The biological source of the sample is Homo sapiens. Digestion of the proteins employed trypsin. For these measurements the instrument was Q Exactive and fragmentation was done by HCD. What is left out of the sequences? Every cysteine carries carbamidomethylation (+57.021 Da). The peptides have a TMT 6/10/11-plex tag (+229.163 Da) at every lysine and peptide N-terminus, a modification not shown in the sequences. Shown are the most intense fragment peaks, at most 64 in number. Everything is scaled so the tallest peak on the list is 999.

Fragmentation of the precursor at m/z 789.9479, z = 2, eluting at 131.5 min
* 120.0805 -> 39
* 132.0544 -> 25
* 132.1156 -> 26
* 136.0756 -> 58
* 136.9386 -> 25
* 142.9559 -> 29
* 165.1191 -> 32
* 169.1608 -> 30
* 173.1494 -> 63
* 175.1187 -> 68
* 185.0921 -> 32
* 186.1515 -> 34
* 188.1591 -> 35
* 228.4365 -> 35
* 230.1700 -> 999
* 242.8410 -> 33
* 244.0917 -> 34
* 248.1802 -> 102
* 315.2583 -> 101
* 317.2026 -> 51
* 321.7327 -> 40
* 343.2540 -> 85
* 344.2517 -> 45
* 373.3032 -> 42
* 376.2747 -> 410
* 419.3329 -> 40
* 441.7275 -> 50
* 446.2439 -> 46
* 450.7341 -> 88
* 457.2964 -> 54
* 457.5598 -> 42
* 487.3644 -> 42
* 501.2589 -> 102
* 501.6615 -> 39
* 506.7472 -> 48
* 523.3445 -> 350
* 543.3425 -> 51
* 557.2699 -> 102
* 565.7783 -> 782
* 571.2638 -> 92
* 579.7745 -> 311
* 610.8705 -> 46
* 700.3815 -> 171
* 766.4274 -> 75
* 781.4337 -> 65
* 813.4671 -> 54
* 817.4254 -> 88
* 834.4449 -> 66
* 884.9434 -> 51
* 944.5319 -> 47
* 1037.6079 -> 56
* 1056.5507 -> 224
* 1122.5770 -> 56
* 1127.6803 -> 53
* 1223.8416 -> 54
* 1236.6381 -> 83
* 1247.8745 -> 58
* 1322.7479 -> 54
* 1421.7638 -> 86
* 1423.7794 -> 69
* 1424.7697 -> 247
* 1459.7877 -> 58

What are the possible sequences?
INNELQDFK (very high)

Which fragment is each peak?
120.08 (imm(F)), 230.17 (intact tag), 315.26 (a1), 343.25 (b1), 376.27 (y1), 457.30 (b2), 523.34 (y2), 543.34 (a3), 700.38 (b4), 766.43 (y4), 781.43 (precursor-NH3(2+)), 813.47 (b5), 1056.55 (b7), 1236.64 (y8)

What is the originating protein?
Slit homolog 3 protein (SLIT3, O75094), residues 1311 to 1319.

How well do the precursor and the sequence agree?
Computed m/z 789.9482, giving -0.4 ppm error.